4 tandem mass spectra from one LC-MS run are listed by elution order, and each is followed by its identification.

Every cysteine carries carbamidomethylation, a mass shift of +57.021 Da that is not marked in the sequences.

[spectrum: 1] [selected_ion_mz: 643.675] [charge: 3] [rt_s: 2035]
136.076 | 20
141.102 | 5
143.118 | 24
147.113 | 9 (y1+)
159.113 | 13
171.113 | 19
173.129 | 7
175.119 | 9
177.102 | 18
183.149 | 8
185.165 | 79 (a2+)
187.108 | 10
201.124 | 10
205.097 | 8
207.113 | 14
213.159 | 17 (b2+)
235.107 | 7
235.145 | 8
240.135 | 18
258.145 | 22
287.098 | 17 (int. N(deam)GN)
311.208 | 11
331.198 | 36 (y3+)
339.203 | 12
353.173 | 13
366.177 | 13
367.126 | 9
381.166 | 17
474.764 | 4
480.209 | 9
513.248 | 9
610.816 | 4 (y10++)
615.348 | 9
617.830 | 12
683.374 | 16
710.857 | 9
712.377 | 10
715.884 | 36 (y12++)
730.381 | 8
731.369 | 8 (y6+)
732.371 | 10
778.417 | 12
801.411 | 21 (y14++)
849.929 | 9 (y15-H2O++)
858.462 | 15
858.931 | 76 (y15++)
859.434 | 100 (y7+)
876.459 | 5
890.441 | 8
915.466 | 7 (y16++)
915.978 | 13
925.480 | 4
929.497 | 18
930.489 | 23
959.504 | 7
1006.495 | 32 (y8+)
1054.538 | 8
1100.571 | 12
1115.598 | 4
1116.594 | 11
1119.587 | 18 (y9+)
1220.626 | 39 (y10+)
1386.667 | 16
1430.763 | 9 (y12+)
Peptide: VIN(deam)GNPITIFQERDPSK
Assignment confidence: near certain
Modifications: deamidation on N3
Explained intensity: 49%

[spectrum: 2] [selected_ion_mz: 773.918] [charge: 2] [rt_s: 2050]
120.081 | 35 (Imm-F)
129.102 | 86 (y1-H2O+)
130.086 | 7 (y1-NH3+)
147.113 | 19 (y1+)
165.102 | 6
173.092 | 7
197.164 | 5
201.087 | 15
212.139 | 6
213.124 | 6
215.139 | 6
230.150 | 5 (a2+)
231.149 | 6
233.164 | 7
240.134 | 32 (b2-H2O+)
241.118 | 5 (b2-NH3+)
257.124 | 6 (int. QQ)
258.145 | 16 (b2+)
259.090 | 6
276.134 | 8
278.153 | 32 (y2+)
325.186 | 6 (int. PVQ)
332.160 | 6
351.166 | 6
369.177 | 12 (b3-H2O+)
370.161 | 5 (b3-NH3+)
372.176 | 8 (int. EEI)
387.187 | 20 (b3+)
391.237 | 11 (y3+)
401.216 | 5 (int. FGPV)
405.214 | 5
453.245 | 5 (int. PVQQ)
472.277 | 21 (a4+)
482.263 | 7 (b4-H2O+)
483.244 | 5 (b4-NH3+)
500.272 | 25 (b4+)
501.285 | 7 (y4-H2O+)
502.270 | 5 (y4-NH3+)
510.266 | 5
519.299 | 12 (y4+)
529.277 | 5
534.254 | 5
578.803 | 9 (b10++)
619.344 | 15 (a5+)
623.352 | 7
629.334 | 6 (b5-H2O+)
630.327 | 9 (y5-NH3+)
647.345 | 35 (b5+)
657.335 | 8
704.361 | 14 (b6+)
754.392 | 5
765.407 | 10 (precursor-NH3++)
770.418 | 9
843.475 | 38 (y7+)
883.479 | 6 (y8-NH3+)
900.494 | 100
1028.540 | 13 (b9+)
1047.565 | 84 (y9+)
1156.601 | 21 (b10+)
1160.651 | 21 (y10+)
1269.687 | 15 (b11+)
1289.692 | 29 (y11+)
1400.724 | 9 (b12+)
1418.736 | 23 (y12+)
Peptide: KEEIFGPVQQIMK
Assignment confidence: near certain
Modifications: none
Explained intensity: 76%

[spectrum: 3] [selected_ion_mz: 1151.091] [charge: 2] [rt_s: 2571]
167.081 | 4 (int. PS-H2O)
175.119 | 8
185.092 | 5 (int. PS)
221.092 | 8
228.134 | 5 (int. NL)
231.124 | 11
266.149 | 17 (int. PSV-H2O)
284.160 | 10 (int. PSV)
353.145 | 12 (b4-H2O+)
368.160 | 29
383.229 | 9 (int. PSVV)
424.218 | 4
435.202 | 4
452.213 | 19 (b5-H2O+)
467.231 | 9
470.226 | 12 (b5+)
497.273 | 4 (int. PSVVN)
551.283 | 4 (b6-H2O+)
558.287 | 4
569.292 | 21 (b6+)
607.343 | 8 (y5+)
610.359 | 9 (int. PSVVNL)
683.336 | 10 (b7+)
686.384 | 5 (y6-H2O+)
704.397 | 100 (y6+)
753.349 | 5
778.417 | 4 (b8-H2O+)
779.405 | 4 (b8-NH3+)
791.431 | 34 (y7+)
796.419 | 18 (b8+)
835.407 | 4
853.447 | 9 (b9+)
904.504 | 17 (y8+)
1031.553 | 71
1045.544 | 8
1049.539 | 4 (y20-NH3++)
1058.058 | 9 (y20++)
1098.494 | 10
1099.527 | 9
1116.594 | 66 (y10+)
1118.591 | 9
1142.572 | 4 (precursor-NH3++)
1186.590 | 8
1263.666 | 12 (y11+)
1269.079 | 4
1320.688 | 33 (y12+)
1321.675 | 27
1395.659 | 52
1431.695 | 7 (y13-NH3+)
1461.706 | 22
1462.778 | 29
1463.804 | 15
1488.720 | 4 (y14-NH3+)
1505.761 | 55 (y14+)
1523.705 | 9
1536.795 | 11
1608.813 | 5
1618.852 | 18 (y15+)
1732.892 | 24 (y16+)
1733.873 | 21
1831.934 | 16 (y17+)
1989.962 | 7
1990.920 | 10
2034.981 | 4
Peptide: ADPSVVNLGQGFPDISPPTYVK
Assignment confidence: near certain
Modifications: none
Explained intensity: 59%

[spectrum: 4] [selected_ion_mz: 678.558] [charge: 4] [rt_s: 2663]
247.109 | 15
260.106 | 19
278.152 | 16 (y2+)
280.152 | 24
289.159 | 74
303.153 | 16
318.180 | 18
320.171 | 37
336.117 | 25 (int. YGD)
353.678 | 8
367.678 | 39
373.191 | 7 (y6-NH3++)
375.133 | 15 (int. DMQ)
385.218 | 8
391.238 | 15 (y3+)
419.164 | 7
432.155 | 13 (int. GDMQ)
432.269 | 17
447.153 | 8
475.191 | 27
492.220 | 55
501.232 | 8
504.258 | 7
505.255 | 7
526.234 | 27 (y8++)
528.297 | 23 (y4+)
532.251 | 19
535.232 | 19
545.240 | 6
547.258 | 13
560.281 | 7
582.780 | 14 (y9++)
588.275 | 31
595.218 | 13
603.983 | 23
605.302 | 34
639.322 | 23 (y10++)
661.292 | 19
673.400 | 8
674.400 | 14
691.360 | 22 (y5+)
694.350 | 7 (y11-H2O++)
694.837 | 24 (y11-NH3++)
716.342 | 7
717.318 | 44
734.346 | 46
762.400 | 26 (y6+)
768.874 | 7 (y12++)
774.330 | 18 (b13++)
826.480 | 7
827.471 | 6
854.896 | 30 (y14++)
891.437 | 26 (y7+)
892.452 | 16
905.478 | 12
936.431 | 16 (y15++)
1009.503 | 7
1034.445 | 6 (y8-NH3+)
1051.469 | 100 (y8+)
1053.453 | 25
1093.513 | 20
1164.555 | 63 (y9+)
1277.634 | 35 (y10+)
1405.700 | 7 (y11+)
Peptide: (carb)-M(ox)VHNGIEYGDMQLICEAYHLMK
Assignment confidence: near certain
Modifications: carbamylation on the N-terminus and oxidation on M1
Explained intensity: 42%

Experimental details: Biological source: Homo sapiens. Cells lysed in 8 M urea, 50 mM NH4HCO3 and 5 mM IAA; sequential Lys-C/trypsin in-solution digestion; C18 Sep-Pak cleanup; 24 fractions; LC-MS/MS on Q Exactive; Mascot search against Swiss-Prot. Sample details: run type: fraction series; strain: Hep3B; material: cells; health: hepatocellular carcinoma; method: Q Exactive, data-dependent LC-MS/MS; fraction: fraction 10. The technique used to fragment the peptides was HCD.